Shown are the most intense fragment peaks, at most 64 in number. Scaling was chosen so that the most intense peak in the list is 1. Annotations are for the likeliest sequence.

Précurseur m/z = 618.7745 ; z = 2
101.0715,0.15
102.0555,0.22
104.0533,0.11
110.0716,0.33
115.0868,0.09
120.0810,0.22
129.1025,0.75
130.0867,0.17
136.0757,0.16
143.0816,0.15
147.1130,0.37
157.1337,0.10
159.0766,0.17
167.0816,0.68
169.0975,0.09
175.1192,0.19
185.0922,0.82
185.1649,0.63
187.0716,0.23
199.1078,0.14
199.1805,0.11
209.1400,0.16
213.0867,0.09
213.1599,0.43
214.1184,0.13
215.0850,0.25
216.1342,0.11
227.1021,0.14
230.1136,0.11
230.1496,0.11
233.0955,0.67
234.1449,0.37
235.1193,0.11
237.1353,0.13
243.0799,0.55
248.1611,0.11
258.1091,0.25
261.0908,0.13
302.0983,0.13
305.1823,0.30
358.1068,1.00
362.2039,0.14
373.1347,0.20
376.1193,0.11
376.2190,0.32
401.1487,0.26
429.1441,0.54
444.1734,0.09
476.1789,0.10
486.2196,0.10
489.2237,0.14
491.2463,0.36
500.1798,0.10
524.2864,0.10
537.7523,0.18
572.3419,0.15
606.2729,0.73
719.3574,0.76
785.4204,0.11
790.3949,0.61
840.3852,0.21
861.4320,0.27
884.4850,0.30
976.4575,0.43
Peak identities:
102.0555	a1
104.0533	imm(M)
115.0868	internal-AA-CO
129.1025	y1-H2O
130.0867	y1-NH3
143.0816	internal-AA
147.1130	y1
159.0766	internal-AS
187.0716	internal-DA
216.1342	y2-H2O
230.1136	internal-AAS
233.0955	a2
234.1449	y2
243.0799	b2-H2O
258.1091	internal-DAA
261.0908	b2
302.0983	internal-DDA
305.1823	y3
358.1068	b3-H2O
373.1347	internal-DDAA
376.1193	b3
376.2190	y4
429.1441	b4-H2O
491.2463	y5
500.1798	b5-H2O
606.2729	y6
719.3574	y7
790.3949	y8
861.4320	y9
976.4575	y10
Sequence: EMDAAIDDAASK [99%]
Calculated mass: 1235.5340 Da
Explained intensity: 59%
Source protein: Huntingtin interacting protein 1 (Hip1, Q8MQJ8)
Species: Drosophila melanogaster
Measured neutral mass: 1235.534 Da

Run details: Organism(s): Drosophila melanogaster. Protein digestion was performed with trypsin. Peptides were fragmented with HCD and the spectra were recorded on Q Exactive.